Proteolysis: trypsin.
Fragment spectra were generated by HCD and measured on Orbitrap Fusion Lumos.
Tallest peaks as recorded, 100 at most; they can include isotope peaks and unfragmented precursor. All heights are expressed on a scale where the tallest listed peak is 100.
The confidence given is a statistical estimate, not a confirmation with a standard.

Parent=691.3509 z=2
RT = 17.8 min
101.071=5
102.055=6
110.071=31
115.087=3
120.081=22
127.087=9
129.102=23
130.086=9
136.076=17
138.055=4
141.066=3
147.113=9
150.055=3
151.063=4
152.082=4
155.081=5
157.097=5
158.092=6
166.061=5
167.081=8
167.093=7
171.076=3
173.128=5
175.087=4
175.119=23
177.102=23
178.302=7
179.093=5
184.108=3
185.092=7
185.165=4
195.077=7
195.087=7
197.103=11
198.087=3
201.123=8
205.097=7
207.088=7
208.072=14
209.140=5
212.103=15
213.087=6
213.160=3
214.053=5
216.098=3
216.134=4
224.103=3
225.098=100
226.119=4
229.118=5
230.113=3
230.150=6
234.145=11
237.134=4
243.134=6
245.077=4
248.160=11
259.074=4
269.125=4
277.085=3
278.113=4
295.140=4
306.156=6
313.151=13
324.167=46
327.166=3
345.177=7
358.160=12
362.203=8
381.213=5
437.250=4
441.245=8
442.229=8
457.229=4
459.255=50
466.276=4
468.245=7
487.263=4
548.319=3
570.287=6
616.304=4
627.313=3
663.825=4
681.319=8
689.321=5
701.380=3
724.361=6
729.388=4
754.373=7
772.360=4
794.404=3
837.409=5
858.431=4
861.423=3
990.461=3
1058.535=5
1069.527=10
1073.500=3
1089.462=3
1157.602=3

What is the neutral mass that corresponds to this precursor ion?
1380.687 Da = 2 × (m/z − 1.00728).

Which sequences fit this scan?
SHVIEDLEPNTK (almost certain)

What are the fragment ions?
mz,ion
225.098,b2
459.255,y4
324.167,b3
110.071,immonium H
129.102,y1-H2O
212.103,internal-PN
313.151,internal-PNT
358.160,internal-IED
248.160,y2
197.103,a2
147.113,y1
130.086,y1-NH3
681.319,b6
442.229,y4-NH3
201.123,internal-DL-CO
362.203,y3
441.245,y4-H2O
207.088,b2-H2O
345.177,y3-NH3
230.150,y2-H2O
243.134,internal-IE
306.156,b3-H2O
102.055,immonium E
570.287,y5-H2O
1058.535,y9
229.118,internal-DL
209.140,internal-HV-CO
437.250,b4
295.140,internal-PNT-H2O
245.077,internal-ED
457.229,internal-VIED
237.134,internal-HV
185.165,internal-VI-CO
701.380,y6
216.098,internal-NT
1157.602,y10
213.160,internal-VI
794.404,b7
184.108,internal-PN-CO
198.087,internal-NT-H2O

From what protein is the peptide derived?
Uncharacterized protein (O3P69_012181, A0AAW0TD18), residues 466 to 477.

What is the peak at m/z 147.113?
That's y1 at m/z 147.113, in other words the last residue (K), charge 1+.